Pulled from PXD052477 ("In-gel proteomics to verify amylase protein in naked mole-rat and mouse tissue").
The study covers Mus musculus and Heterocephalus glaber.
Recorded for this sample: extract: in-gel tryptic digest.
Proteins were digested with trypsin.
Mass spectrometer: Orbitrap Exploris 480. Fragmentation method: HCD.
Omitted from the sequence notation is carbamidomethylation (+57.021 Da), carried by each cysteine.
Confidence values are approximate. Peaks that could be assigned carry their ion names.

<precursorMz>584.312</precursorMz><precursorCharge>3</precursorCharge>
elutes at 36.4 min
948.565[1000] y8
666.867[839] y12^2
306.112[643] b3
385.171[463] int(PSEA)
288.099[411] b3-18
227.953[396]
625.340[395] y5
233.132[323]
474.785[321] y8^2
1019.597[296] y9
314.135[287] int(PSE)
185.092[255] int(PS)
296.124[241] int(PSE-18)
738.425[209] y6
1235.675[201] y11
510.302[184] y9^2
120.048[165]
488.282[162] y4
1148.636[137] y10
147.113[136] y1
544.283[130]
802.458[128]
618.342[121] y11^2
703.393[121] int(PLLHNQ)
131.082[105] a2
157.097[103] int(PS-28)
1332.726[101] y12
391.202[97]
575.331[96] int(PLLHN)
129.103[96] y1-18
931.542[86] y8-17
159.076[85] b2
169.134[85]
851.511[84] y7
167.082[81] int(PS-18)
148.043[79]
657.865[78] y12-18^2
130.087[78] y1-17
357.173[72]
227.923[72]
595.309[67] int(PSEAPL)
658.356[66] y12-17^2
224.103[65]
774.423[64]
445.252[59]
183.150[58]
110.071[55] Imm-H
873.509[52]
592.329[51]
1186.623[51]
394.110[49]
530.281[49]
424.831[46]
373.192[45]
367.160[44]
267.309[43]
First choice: GTM(ox)IPSEAPLLHNQVK (firm)
Share of listed intensity explained: 77%; Cleavages seen: 12 of 15; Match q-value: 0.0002; Measured neutral mass: 1749.914 Da; Order not shown by the fragments: G1-T2, N13-V15